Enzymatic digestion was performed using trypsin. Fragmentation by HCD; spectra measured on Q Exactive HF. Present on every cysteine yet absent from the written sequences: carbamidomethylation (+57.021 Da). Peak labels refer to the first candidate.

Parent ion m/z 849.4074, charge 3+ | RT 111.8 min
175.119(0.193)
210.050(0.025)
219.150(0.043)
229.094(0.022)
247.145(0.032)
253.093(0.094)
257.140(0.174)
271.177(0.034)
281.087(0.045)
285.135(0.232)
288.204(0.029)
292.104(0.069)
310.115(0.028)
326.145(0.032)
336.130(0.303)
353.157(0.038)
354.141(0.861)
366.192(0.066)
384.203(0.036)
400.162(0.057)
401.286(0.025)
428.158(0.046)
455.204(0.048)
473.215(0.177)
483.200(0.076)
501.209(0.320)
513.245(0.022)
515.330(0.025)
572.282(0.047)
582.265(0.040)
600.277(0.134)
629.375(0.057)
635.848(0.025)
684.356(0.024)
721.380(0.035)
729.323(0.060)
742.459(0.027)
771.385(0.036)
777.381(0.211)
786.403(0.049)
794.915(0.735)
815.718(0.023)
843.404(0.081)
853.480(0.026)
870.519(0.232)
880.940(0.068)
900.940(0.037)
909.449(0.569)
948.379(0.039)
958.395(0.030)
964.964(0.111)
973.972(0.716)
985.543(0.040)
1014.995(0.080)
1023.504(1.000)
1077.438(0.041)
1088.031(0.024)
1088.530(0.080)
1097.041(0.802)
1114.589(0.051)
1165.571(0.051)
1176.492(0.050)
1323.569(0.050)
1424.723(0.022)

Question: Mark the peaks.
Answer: 1023.504 y(18)++, 354.141 b(3), 1097.041 y(19)++, 794.915 y(13)++, 973.972 y(17)++, 909.449 y(16)++, 501.209 b(4), 336.130 b(3)-H2O, 285.135 HF internal, 870.519 y(7), 777.381 y(20)+++, 175.119 y(1), 473.215 a(4), 257.140 HF-CO internal, 600.277 b(5), 964.964 y(17)-H2O++, 253.093 N[Deamidated]H internal, 843.404 prec-H2O+++, 1014.995 y(18)-NH3++, 1088.530 y(19)-NH3++, 483.200 b(4)-H2O, 880.940 y(15)++, 729.323 b(6), 400.162 N[Deamidated]HF internal, 629.375 y(5), 1165.571 y(20)++, 1114.589 y(9), 786.403 y(13)-NH3++, 572.282 a(5), 219.150 FV-CO internal, 985.543 y(8), 582.265 b(5)-H2O, 900.940 y(16)-NH3++, 384.203 HFV internal, 721.380 y(12)++, 271.177 y(2)-NH3, 326.145 a(3), 247.145 FV internal, 958.395 b(9), 288.204 y(2), 742.459 y(6), 401.286 y(3), 515.330 y(4), 635.848 y(10)++, 1088.031 y(19)-H2O++, 684.356 y(11)-NH3++, 513.245 HFVE internal, 1424.723 y(12)-NH3, 229.094 NN internal

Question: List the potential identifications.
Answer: {"TN[Deamidated]HFVEGGDFGNREDQINNLLR": "95%"}